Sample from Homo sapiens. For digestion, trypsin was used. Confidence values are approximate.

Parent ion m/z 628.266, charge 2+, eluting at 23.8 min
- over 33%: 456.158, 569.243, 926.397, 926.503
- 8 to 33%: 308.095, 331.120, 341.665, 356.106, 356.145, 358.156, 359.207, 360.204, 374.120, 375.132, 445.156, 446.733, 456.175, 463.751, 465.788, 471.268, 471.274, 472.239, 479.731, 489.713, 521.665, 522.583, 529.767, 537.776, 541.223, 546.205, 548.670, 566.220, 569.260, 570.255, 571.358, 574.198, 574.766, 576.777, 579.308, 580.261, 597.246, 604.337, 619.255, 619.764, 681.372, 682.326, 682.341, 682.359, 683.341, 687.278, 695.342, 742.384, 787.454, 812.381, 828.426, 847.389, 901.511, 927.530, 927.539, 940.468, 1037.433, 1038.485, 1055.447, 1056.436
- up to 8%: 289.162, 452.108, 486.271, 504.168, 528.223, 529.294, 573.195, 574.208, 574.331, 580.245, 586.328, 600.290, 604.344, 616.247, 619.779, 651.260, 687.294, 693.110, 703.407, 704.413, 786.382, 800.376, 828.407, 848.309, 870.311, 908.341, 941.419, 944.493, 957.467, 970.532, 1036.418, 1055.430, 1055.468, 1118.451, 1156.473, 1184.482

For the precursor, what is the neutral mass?
Taking the proton mass 1.00728 off the m/z and then multiplying by 2 gives 1254.517 Da.

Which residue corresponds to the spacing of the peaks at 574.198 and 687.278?
Spacing 113.080 -> leucine or isoleucine (L/I), residue mass 113.084.

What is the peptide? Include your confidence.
{"AEEDEILNRS(ph)": 0.99}

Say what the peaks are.
y3 +NRS(ph) = 456.158 | y4 +L = 569.243 | y5 +I = 682.326 | y5++ = 341.665 | y7 +DE = 926.397 | y8 +E = 1055.447 | y8++ = 528.223 | y9 +E = 1184.482 | b4 = 445.156 | b5 +E = 574.198 | b6 +I = 687.278 | y4-H3PO4 = 471.268 | y7-H3PO4 = 828.426 | y8-H3PO4 = 957.467 | y8-H2O = 1037.433 | a5 = 546.205 | precursor-H2O++ = 619.255 | internal-EED-H2O = 356.106 | internal-EED = 374.120

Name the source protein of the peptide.
Calnexin (CANX, P27824), residues 574 to 583.

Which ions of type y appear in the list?
y3, y4, y5, y7, y8 and y9.